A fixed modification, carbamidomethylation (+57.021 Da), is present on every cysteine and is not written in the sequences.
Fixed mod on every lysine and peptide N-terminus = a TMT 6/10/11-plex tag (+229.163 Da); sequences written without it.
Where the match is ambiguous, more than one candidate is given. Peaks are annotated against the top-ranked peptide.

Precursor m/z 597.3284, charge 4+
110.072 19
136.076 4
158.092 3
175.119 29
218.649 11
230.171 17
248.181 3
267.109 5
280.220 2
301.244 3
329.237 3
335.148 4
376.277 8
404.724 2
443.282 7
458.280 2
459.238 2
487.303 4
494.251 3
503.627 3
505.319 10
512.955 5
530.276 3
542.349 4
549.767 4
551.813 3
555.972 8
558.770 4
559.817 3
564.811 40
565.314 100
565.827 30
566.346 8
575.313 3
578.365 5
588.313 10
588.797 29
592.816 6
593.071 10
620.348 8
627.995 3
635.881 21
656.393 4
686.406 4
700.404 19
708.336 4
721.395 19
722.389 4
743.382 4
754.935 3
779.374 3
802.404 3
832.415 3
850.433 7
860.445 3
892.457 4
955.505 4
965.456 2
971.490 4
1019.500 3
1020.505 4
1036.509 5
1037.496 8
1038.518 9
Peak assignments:
376.277 → y1 +K
505.319 → y2 +E
620.348 → y3 +D
721.395 → y4 +T
850.433 → y5 +E
494.251 → y6²⁺ +H
558.770 → y7²⁺ +E
530.276 → y9³⁺ +KD
443.282 → b3 +GGV
542.349 → b4 +V
656.393 → b5 +N
578.365 → b8²⁺ +AAK
635.881 → b9²⁺ +D
700.404 → b10²⁺ +E
512.955 → b11³⁺ +H
555.972 → b12³⁺ +E
627.995 → b14³⁺ +TD
487.303 → y2-H2O
832.415 → y5-H2O
549.767 → y7-H2O²⁺
592.816 → p-H2O⁴⁺
593.071 → p-NH3⁴⁺
110.072 → immonium H
230.171 → cleaved tag
Likeliest peptide: GGVVNAAKDEHETDEK, probability 99%
Mods: only the fixed ones; Precursor error: +4.2 ppm; Bond coverage: 12 of 15; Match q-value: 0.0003; Organism: Rattus norvegicus; Neutral mass: 2385.284 Da; Residues the ladder does not order: G1-V3

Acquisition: Organism(s): Rattus norvegicus. Cleavage enzyme: trypsin. Instrument = Q Exactive HF; fragmentation = HCD.